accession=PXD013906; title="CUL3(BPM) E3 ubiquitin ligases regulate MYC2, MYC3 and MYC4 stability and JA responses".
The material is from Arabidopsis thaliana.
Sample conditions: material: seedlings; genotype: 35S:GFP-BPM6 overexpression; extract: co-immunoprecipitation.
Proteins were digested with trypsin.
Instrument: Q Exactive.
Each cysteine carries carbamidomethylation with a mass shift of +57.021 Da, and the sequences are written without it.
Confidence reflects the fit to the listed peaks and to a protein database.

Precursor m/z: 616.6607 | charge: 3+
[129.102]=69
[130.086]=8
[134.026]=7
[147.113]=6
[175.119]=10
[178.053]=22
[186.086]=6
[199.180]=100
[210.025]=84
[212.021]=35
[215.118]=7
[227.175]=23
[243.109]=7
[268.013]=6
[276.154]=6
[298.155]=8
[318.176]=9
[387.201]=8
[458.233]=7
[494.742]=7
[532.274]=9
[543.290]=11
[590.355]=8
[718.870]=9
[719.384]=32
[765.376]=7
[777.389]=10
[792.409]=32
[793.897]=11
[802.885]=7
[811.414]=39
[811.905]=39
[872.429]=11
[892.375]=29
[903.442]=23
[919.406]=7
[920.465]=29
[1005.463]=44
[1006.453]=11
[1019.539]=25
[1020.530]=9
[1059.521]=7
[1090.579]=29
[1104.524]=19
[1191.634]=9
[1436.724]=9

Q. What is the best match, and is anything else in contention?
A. {"LIGQGSTTAVQSDSKVEK": "99%"}

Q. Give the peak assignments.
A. 129.102 y1-H2O; 130.086 y1-NH3; 147.113 y1; 199.180 a2; 227.175 b2; 243.109 int(GQG); 276.154 y2; 590.355 y5; 718.870 y14^2; 792.409 y7; 802.885 y16-NH3^2; 811.414 y16^2; 903.442 y8-NH3; 920.465 y8; 1019.539 y9; 1090.579 y10; 1191.634 y11; 1436.724 y14

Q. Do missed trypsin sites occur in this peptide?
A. The missed-cleavage count is 1, with no cut after K15.

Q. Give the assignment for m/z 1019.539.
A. For m/z 1019.539, the assignment is y9: the last 9 residues (VQSDSKVEK), charge 1+.